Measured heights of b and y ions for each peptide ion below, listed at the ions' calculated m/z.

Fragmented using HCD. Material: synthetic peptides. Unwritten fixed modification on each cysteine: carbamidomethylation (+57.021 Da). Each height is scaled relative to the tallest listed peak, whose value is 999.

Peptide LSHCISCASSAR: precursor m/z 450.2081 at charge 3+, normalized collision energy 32
[
	175.119 <215> "y1"
	201.123 <23> "b2"
	246.156 <98> "y2"
	326.148 <43> "y6(2+)"
	333.188 <255> "y3"
	338.182 <109> "b3"
	349.668 <82> "b6(2+)"
	420.220 <999> "y4"
	491.257 <840> "y5"
	498.213 <260> "b4"
	574.750 <14> "y10(2+)"
	611.297 <129> "b5"
	651.288 <385> "y6"
	698.329 <86> "b6"
	738.320 <145> "y7"
	858.360 <23> "b7"
	1011.435 <45> "y9"
]

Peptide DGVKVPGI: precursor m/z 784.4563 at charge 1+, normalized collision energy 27
[
	272.124 <76> "b3"
	286.176 <68> "y3"
	385.245 <50> "y4"
	400.219 <225> "b4"
	499.287 <999> "b5"
	513.340 <22> "y5"
	596.340 <16> "b6"
	669.429 <26> "y7"
]

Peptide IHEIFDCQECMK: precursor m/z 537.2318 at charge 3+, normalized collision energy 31
[
	147.113 <539> "y1"
	247.142 <50> "b4(2+)"
	251.150 <450> "b2"
	278.153 <243> "y2"
	378.190 <161> "b6(2+)"
	380.193 <999> "b3"
	428.162 <90> "y6(2+)"
	438.184 <419> "y3"
	493.277 <797> "b4"
	567.227 <724> "y4"
	640.345 <276> "b5"
	695.285 <331> "y5"
	755.372 <435> "b6"
	855.316 <218> "y6"
	970.343 <59> "y7"
]

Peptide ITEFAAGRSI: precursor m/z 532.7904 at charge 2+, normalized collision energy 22
[
	132.102 <29> "y1"
	215.139 <633> "b2"
	219.134 <117> "y2"
	287.669 <36> "y6(2+)"
	344.182 <230> "b3"
	361.203 <27> "y7(2+)"
	375.235 <48> "y3"
	423.727 <39> "b8(2+)"
	425.725 <159> "y8(2+)"
	432.257 <586> "y4"
	467.243 <117> "b9(2+)"
	476.248 <181> "y9(2+)"
	491.250 <185> "b4"
	503.294 <845> "y5"
	562.287 <153> "b5"
	574.331 <764> "y6"
	633.324 <120> "b6"
	721.399 <829> "y7"
	846.447 <129> "b8"
	850.442 <999> "y8"
	933.479 <87> "b9"
	951.489 <337> "y9"
]

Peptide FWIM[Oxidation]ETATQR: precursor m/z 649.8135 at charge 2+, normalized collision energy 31
[
	175.119 <382> "y1"
	334.155 <999> "b2"
	404.225 <52> "y3"
	426.698 <62> "y7(2+)"
	447.239 <119> "b3"
	475.262 <175> "y4"
	483.240 <144> "y8(2+)"
	576.310 <298> "y5"
	705.353 <514> "y6"
	852.388 <753> "y7"
	965.472 <745> "y8"
	1151.551 <86> "y9"
]